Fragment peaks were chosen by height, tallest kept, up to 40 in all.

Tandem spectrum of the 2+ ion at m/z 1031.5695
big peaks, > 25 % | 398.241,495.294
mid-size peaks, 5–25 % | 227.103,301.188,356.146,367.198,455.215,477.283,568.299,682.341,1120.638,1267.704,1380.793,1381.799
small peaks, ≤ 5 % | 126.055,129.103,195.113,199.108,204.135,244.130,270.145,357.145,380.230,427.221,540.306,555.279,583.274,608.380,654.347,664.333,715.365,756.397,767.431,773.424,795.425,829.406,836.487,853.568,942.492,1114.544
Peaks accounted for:
204.14 y2
301.19 y3
398.24 y4
495.29 y5
608.38 y6
836.49 y8
1120.64 y11
1267.70 y12
1380.79 y13
583.27 b6
682.34 b7
795.43 b8
942.49 b9
129.10 y1-H2O
380.23 y4-H2O
664.33 b7-H2O
555.28 a6
654.35 a7
767.43 a8
195.11 int(PP)
199.11 int(PE-CO)
227.10 int(PE)
356.15 int(PEE)
455.22 int(PEEV)
568.30 int(PEEVL)
715.37 int(PEEVLF)
1381.80 y13 M+1
Putative peptide: GGLPEEVLFGNLDLLPPPGK
How sure: almost certain
Other candidates: none
Formula: C96H152N22O28; Monoisotopic mass: 2061.1146 Da; Mass error: +4.8 ppm; Intensity explained: 88%; Taxon: Homo sapiens; Order taken from the database: G1-E6, G10-L12, D13-L14, G19-K20

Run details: Taxonomy: Homo sapiens. Fragmentation: HCD.